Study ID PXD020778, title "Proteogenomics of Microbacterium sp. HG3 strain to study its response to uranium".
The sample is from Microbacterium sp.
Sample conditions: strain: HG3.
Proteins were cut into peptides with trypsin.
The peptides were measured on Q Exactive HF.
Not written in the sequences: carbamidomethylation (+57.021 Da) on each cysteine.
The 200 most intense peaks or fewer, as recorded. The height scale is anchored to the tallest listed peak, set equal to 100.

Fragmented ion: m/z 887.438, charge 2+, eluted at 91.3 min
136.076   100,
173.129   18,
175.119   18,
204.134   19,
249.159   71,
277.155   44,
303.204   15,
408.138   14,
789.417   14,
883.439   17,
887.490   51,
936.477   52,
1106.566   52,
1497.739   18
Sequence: IYEDFGLFTADAQVGK - strong, 90%
Monoisotopic mass: 1772.8621 Da
Explained intensity: 79%
Cleavages seen: 6 of 15
Precursor neutral mass: 1772.861 Da
Marked peaks:
204.134  y2
303.204  y3
789.417  y8
936.477  y9
1106.566  y11
1497.739  y14
277.155  b2
249.159  a2
408.138  internal YED
136.076  Y immonium